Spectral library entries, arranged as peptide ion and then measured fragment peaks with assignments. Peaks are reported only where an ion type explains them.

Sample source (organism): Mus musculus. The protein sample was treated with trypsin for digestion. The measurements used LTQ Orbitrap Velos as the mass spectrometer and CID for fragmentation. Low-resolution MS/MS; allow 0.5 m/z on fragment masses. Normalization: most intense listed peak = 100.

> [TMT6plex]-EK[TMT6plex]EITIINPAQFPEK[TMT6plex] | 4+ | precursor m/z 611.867
301.8 45 y3^2+
375.4 32 y4^2+
439.4 10 y5^2+
505.3 12 y2
506.3 3 y2 iso1
523.6 71 y7^2+
586.8 14 b6^2+
602.4 75 y3
603.4 28 y3 iso1
643.4 13 b7^2+
700.4 66 b8^2+
749.5 22 y4
750.4 9 y4 iso1
784.5 27 b10^2+
848.7 100 b11^2+
877.5 9 y5
878.5 5 y5 iso1
922.3 74 b12^2+
Conf.: 99%

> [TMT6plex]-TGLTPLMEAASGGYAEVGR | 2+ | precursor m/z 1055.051
388.4 37 b2
473.4 33 a3
501.3 48 b3
502.2 22 b3 iso1
574.4 19 a4
602.4 70 b4
603.4 35 b4 iso1
808.4 14 y8
812.6 23 b6
813.4 16 b6 iso1
895.4 27 y9
943.5 18 b7
966.4 14 y10
1037.5 69 y11
1072.5 23 b8
1143.6 13 b9
1166.5 27 y12
1167.6 19 y12 iso1
1214.6 14 b10
1297.5 16 y13
1507.6 100 y15
1608.7 17 y16
Conf.: 99%

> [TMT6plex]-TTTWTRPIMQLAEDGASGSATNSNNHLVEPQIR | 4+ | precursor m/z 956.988
513.4 61 y4
514.3 13 y4 iso1
642.4 32 y5
723.3 12 b10^2+ or y6-18
741.4 38 y6
742.4 13 y6 iso1
780.1 16 b11^2+
815.5 20 b12^2+
854.5 30 y7
855.6 14 y7 iso1
912.5 20 y17^2+
937.6 75 b14^2+
948.3 32 y18^2+
966.0 15 b15^2+
976.5 54 b6 or y19^2+
991.3 59 y8 or b26^3+
1001.7 27 b16^2+
1028.9 47 b27^3+
1045.1 19 b17^2+
1061.9 38 b28^3+
1104.9 100 b29^3+
1134.2 11 y22^2+
1152.8 15 b20^2+
1203.3 15 b21^2+
1260.4 18 b22^2+
1417.8 19 b25^2+ or a10
Conf.: 99%